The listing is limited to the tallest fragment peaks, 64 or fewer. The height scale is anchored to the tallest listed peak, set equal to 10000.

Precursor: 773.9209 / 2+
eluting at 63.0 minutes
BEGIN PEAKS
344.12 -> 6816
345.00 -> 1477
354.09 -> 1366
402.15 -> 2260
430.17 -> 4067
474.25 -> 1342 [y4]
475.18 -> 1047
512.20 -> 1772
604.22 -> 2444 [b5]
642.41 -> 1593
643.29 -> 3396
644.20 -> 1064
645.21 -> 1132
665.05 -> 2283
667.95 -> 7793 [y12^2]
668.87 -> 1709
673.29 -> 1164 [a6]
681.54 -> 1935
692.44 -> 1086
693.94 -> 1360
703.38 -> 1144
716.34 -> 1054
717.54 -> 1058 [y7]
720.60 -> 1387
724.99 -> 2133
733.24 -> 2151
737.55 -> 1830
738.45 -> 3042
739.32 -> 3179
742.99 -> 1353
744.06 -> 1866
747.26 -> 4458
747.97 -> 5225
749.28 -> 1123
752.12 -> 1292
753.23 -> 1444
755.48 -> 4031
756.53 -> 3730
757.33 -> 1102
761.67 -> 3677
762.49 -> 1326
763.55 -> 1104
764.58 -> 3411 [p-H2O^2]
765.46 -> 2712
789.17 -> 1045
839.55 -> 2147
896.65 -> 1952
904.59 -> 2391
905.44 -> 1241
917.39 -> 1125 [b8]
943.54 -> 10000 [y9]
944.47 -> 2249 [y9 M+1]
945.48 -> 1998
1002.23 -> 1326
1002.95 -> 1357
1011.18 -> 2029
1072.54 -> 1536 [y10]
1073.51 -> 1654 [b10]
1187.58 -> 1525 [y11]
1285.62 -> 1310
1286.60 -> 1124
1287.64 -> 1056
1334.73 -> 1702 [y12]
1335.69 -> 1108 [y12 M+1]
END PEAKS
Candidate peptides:
1) LVFDEPESGVTIIK (99%)
Explained intensity: 27%; Bonds covered: 7 of 13; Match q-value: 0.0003; Residues whose order the peaks leave open: L1-V2, P6-E7, G9-V10, T11-K14

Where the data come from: Digestion was done with trypsin. Acquired with CID fragmentation. Fragment masses are of low resolution, good to about 0.5 m/z.